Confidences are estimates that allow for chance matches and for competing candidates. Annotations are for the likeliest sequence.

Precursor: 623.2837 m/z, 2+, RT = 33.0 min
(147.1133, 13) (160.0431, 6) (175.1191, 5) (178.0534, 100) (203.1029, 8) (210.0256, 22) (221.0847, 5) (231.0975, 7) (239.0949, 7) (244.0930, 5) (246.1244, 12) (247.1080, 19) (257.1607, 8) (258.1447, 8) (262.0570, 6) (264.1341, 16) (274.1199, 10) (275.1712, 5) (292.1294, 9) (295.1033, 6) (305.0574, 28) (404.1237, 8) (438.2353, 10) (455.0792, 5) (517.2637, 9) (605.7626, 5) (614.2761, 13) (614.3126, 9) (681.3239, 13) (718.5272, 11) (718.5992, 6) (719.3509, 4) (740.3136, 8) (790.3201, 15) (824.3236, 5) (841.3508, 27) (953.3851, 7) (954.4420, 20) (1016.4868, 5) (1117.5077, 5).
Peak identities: y(1) (147.11); y(2) (275.17); y(3) (438.24); y(5) (681.32); y(6) (841.35); y(7) (954.44); y(8) (1117.51); b(2) (292.13); y(2)-H2O (257.16); y(2)-NH3 (258.14); y(6)-NH3 (824.32); b(2)-H2O (274.12); b(6)-H2O (790.32); b(7)-H2O (953.39); a(2) (264.13); precursor-H2O²⁺ (614.28); C[Carbamidomethyl]NE internal (404.12)
Possible peptides:
1) QYLC[Carbamidomethyl]NEYQK (prob. 0.99)
Modified residues: carbamidomethylation on C4
Formula: C54H80N14O18S
Calculated monoisotopic mass: 1244.5496 Da
Mass error: +2.6 ppm
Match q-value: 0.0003
Organism: Mus musculus

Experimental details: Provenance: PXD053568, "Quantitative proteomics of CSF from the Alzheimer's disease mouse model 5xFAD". The sample was sourced from Mus musculus. The sample: material: cerebrospinal fluid. The enzyme used for digestion was trypsin. MS/MS on Q Exactive HF, fragmentation by HCD.